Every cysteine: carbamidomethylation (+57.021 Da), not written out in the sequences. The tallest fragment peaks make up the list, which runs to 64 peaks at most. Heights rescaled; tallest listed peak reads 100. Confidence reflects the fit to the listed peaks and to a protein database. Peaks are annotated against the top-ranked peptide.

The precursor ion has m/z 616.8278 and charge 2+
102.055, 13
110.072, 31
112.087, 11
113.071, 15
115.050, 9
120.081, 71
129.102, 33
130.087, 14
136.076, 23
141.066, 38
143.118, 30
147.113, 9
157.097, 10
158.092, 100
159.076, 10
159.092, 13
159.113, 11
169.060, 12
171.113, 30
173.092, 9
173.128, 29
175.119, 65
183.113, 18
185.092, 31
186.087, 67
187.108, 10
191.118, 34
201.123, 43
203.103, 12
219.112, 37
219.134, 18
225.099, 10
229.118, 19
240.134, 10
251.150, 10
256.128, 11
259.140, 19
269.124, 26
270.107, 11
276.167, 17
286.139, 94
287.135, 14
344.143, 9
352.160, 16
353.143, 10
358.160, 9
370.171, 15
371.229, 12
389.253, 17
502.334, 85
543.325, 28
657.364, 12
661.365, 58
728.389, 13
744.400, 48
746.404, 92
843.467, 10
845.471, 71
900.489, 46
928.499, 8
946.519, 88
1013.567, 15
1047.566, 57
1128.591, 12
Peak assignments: 175.119: y1 | 276.167: y2 | 389.253: y3 | 502.334: y4 | 746.404: y6 | 845.471: y7 | 946.519: y8 | 1047.566: y9 | 186.087: b2 | 287.135: b3 | 728.389: y6-H2O | 169.060: b2-NH3 | 269.124: b3-H2O | 270.107: b3-NH3 | 370.171: b4-H2O | 158.092: a2 | 259.140: a3 | 173.092: int. AT | 173.128: int. TV-CO | 183.113: int. TV-H2O | 185.092: int. TT-H2O | 201.123: int. TV | 203.103: int. TT | 229.118: int. VE | 344.143: int. VED | 358.160: int. EDL | 102.055: immonium E | 112.087: immonium R-NH3
Assignment: NATTVEDLITR [99%]
Mods: none; Chemical formula: C51H89N15O20; Theoretical neutral mass: 1231.6408 Da; Intensity explained: 53%; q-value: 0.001; Source protein: Thiamine thiazole synthase (NCU06110, Q1K6I4); Location: 180-190; Observed mass: 1231.641 Da; Specificity: one end was not made by the enzyme

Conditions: The sample derives from Neurospora crassa. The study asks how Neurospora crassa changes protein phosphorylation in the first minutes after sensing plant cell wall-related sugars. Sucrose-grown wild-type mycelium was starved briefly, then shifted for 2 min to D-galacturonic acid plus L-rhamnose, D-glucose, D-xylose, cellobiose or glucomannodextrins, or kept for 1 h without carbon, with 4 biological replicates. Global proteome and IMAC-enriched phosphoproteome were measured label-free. Experimental condition: strain: FGSC 2489; genotype: wild type; medium: Vogel's salts, pre-grown on 2% sucrose; treatment: glucomannodextrins; dose: 2 mM; time: 2 minute. Cleavage enzyme: trypsin. These spectra were measured on Q Exactive.